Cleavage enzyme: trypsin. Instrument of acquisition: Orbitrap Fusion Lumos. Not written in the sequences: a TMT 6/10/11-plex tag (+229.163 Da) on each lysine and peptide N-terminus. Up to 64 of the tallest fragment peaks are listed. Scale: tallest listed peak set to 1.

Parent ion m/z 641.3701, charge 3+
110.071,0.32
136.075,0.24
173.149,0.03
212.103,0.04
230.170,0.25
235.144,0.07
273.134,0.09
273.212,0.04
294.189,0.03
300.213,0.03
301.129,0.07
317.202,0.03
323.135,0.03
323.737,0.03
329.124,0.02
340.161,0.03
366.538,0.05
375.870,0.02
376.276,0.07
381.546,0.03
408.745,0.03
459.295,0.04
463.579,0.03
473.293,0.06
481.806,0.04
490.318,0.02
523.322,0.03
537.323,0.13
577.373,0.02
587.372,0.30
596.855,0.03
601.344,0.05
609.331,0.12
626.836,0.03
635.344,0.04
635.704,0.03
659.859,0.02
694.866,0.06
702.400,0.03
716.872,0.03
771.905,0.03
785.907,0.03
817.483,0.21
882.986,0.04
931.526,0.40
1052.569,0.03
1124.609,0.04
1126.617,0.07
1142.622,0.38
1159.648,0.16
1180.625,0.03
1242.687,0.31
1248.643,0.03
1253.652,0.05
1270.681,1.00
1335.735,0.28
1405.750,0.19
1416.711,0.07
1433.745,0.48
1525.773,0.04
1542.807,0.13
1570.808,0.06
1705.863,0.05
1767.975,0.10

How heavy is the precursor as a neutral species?
The expression (m/z − 1.00728) × 3 evaluates to 1921.088 Da.

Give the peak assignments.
{"y1+ +K": 376.276, "y2+ +N": 490.318, "y3+ +P": 587.372, "y3++": 294.189, "y4+ +D": 702.400, "y9+": 1248.643, "b1+ +S": 317.202, "b5++": 473.293, "b6++ +Q": 537.323, "b8+ +FD": 1335.735, "b8-NH3++": 659.859, "tag ion": 230.170}

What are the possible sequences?
SKPSSQFDPNK
Confidence in the match: 0.99